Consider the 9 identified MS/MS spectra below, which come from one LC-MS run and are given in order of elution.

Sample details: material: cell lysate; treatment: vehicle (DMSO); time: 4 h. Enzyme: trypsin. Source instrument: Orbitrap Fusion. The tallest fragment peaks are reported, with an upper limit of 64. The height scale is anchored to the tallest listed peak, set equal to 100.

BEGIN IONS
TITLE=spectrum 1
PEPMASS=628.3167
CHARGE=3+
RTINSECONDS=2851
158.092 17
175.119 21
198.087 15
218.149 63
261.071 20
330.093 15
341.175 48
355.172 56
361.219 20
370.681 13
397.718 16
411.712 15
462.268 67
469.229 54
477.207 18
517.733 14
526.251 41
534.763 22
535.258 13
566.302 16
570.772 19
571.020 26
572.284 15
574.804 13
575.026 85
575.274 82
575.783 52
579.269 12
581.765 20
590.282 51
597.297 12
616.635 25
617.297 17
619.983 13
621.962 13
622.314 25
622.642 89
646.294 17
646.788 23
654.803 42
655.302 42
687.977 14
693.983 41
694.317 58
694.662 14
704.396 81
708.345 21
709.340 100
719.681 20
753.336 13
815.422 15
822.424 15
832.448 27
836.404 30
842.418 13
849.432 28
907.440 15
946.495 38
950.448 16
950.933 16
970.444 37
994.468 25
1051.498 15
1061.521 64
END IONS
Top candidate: NATREHIDNQEITVSR, probability 0.99
Theoretical neutral mass: 1881.9293 Da | Order not shown by the fragments: N1-A2, T3-E5, V14-S15
Peak assignments:
m/z 158.092: a2+
m/z 175.119: y1+
m/z 355.172: b6++
m/z 361.219: y3+
m/z 411.712: b7++
m/z 462.268: y4+
m/z 469.229: b8++
m/z 517.733: b9-NH3++
m/z 526.251: b9++
m/z 572.284: b5+
m/z 581.765: b10-NH3++
m/z 590.282: b10++
m/z 622.314: prec-H2O+++
m/z 622.642: prec-NH3+++
m/z 646.294: b11-NH3++
m/z 654.803: b11++
m/z 655.302: b11++ isotope
m/z 704.396: y6+
m/z 709.340: b6+
m/z 815.422: y7-NH3+
m/z 822.424: b7+
m/z 832.448: y7+
m/z 849.432: y14++
m/z 946.495: y8+
m/z 1051.498: b9+
m/z 1061.521: y9+

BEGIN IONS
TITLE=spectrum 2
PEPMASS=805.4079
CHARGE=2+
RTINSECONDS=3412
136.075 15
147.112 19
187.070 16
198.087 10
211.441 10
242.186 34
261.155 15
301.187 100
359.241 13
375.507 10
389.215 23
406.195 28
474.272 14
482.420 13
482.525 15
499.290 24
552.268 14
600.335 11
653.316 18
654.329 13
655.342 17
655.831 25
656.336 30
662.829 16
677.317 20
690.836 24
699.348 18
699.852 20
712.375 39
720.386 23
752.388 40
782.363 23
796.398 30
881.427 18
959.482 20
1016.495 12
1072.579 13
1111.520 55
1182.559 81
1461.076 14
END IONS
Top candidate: GELKATEVETYGANK, probability 0.99
Theoretical neutral mass: 1608.7995 Da | Order not shown by the fragments: G1-E2, G12-A13
Peak assignments:
m/z 136.075: Y immonium
m/z 147.112: y1+
m/z 187.070: b2+
m/z 242.186: internal-LK
m/z 261.155: y2+
m/z 301.187: internal-KAT
m/z 389.215: y4+
m/z 499.290: b5+
m/z 552.268: y5+
m/z 600.335: b6+
m/z 653.316: y6+
m/z 655.831: y12++
m/z 656.336: y12++ isotope
m/z 712.375: y13++
m/z 782.363: y7+
m/z 796.398: prec-H2O++
m/z 881.427: y8+
m/z 1111.520: y10+
m/z 1182.559: y11+

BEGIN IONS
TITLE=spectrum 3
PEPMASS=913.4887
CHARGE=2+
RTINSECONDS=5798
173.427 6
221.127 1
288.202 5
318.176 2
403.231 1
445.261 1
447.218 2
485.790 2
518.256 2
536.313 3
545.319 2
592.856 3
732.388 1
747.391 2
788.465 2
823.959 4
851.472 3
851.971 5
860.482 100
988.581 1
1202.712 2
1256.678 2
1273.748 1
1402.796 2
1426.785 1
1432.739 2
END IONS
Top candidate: [Acetyl]-M[Oxidation]PIAVPAGVTVTIAEGNK, probability 0.90
Theoretical neutral mass: 1824.9655 Da | Order not shown by the fragments: M1-I3, A4-V5, P6-V11, T12-I13, G16-K18
Peak assignments:
m/z 318.176: y3+
m/z 447.218: y4+
m/z 518.256: y5+
m/z 732.388: y7+
m/z 1256.678: y13+
m/z 1426.785: y15+

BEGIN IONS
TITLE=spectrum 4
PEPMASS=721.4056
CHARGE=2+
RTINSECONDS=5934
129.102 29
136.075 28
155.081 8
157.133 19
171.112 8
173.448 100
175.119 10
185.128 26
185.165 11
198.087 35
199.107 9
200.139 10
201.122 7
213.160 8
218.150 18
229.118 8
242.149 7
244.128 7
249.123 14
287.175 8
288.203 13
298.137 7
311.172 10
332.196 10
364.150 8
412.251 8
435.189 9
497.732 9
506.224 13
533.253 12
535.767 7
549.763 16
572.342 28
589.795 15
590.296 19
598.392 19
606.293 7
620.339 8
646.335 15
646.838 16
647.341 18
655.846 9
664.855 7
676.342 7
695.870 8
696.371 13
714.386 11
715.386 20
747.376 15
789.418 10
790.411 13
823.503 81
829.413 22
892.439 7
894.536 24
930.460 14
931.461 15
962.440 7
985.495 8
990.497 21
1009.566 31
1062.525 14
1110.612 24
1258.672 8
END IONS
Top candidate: IAFTDAPQGPLIAK, probability 0.99
Theoretical neutral mass: 1440.7977 Da | Order not shown by the fragments: P7-Q8, G9-I12, A13-K14
Peak assignments:
m/z 129.102: y1-H2O+
m/z 157.133: a2+
m/z 185.128: b2+
m/z 200.139: y2-H2O+
m/z 201.122: y2-NH3+
m/z 218.150: y2+
m/z 332.196: b3+
m/z 364.150: internal-FTD
m/z 412.251: y8++
m/z 435.189: internal-AFTD
m/z 598.392: y6+
m/z 620.339: y12-H2O++
m/z 664.855: y13++
m/z 823.503: y8+
m/z 894.536: y9+
m/z 1009.566: y10+
m/z 1110.612: y11+

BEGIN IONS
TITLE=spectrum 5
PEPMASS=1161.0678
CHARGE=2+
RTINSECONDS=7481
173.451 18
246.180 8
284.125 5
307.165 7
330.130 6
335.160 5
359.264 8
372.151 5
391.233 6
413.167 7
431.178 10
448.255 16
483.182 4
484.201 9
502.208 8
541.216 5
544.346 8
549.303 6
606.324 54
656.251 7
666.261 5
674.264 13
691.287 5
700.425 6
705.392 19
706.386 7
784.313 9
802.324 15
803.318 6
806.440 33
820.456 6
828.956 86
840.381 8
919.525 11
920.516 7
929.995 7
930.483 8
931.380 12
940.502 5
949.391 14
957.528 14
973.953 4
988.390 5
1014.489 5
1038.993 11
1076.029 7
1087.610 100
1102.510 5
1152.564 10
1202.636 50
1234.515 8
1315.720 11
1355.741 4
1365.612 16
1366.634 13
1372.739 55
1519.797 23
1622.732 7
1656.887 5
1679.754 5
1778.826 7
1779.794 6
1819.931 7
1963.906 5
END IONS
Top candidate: ATEEAGDQFGLDPALTVGTGPFK, probability 0.99
Theoretical neutral mass: 2320.1223 Da | Order not shown by the fragments: A1-E4, G6-D7, P13-A14, P21-K23
Peak assignments:
m/z 284.125: b3-H2O+
m/z 330.130: internal-EEA
m/z 372.151: internal-AGDQ
m/z 391.233: y3+
m/z 413.167: b4-H2O+
m/z 431.178: b4+
m/z 448.255: y4+
m/z 484.201: b5-H2O+
m/z 502.208: b5+
m/z 541.216: b6-H2O+
m/z 549.303: y5+
m/z 606.324: y6+
m/z 656.251: b7-H2O+
m/z 674.264: b7+
m/z 705.392: y7+
m/z 784.313: b8-H2O+
m/z 802.324: b8+
m/z 806.440: y8+
m/z 919.525: y9+
m/z 931.380: b9-H2O+
m/z 949.391: b9+
m/z 988.390: b10-H2O+
m/z 1087.610: y11+
m/z 1152.564: prec-NH3++
m/z 1202.636: y12+
m/z 1234.515: b12+
m/z 1315.720: y13+
m/z 1355.741: y14-NH3+
m/z 1372.739: y14+
m/z 1519.797: y15+
m/z 1819.931: y18+

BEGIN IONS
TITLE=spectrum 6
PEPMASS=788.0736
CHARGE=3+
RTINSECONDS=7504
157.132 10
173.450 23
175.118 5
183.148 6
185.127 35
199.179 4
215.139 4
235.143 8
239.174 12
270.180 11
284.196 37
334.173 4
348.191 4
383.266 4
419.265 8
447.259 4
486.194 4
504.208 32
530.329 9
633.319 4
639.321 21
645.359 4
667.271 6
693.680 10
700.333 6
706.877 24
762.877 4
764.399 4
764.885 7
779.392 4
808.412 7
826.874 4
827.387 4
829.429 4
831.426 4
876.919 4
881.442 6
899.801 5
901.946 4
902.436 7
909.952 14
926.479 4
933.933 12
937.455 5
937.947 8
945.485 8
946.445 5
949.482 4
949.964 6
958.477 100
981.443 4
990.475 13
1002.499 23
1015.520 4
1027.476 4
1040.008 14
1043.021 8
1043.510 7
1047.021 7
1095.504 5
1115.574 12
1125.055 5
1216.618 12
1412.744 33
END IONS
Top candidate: IAVYPGSFDPVTLGHYDIIER, probability 0.99
Theoretical neutral mass: 2361.2005 Da | Order not shown by the fragments: S7-F8, P10-V11, I18-E20
Peak assignments:
m/z 157.132: a2+
m/z 175.118: y1+
m/z 185.127: b2+
m/z 215.139: internal-TL
m/z 284.196: b3+
m/z 334.173: internal-AVY
m/z 419.265: a4+
m/z 447.259: b4+
m/z 504.208: internal-PGSFD
m/z 530.329: y4+
m/z 645.359: y5+
m/z 693.680: y18+++
m/z 706.877: y12++
m/z 764.399: y13++
m/z 808.412: y6+
m/z 881.442: y15++
m/z 909.952: y16++
m/z 945.485: y7+
m/z 949.482: y17-H2O++
m/z 949.964: y17-NH3++
m/z 958.477: y17++
m/z 1002.499: y8+
m/z 1040.008: y18++
m/z 1115.574: y9+
m/z 1125.055: y20++
m/z 1216.618: y10+
m/z 1412.744: y12+

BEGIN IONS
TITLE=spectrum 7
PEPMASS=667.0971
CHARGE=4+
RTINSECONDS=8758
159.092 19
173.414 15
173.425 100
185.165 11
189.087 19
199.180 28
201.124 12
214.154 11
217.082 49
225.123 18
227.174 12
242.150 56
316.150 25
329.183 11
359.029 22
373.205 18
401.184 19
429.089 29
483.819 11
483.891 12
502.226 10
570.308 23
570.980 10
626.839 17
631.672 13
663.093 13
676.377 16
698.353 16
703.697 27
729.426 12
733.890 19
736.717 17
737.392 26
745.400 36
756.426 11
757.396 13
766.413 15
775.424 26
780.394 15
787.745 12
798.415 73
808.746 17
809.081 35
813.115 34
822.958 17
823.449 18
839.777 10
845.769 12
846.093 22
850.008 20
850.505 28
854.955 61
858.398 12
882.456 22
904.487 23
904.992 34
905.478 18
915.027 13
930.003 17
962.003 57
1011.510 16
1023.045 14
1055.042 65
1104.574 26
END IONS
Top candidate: LQSEVWDVLEDVIKEHPVM[Oxidation]LNR, probability 0.99
Theoretical neutral mass: 2664.3581 Da | Order not shown by the fragments: L1-Q2, P17-R22
Peak assignments:
m/z 159.092: W immonium
m/z 189.087: internal-SE-CO
m/z 214.154: a2+
m/z 217.082: internal-SE
m/z 225.123: b2-NH3+
m/z 242.150: b2+
m/z 316.150: internal-SEV
m/z 329.183: b3+
m/z 373.205: y6++
m/z 401.184: internal-VWD
m/z 502.226: internal-SEVW
m/z 570.308: y9++
m/z 626.839: y10++
m/z 676.377: y11++
m/z 703.697: y17+++
m/z 733.890: y12++
m/z 736.717: y18+++
m/z 745.400: y6+
m/z 766.413: y13-CH4SO++
m/z 798.415: y13++
m/z 808.746: y20+++
m/z 809.081: y20+++ isotope
m/z 822.958: y14-CH4SO++
m/z 854.955: y14++
m/z 858.398: b7+
m/z 882.456: y7+
m/z 904.487: y15++
m/z 904.992: y15++ isotope
m/z 930.003: y16-CH4SO++
m/z 962.003: y16++
m/z 1011.510: y8+
m/z 1023.045: y17-CH4SO++
m/z 1055.042: y17++
m/z 1104.574: y18++

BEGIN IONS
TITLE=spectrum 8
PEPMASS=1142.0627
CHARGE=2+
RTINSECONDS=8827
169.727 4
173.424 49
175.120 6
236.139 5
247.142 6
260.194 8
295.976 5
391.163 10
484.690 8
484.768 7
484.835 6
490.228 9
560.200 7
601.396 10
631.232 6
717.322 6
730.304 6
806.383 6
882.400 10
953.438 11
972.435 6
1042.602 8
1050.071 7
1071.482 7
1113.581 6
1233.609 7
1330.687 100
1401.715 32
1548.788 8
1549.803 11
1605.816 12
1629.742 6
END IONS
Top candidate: VFAGDSTGFAPC[+58.0055]TAEAVIEVLK, probability 0.90
Peak assignments:
m/z 247.142: b2+
m/z 260.194: y2+
m/z 490.228: b5+
m/z 560.200: internal-PC[+58.0055]TAE
m/z 601.396: y5+
m/z 717.322: b8-H2O+
m/z 882.400: b9+
m/z 953.438: b10+
m/z 1330.687: y12+
m/z 1401.715: y13+
m/z 1548.788: y14+
m/z 1549.803: y14+ isotope
m/z 1605.816: y15+

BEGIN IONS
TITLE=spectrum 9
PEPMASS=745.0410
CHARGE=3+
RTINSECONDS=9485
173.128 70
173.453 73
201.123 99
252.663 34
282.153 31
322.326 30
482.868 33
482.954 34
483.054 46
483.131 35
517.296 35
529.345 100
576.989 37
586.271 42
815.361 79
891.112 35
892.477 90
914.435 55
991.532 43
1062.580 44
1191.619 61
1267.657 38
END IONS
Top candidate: [Gln->pyro-Glu]-QM[Oxidation]KEDLAVQEAVDFLVAEAK, probability 0.90
Theoretical neutral mass: 2232.0984 Da | Order not shown by the fragments: Q1-A7, D13-L15, V16-K20
Peak assignments:
m/z 201.123: y2-NH3+
m/z 517.296: y5+
m/z 586.271: b10++
m/z 815.361: b7+
m/z 892.477: y8+
m/z 914.435: b8+
m/z 991.532: y9+
m/z 1062.580: y10+
m/z 1191.619: y11+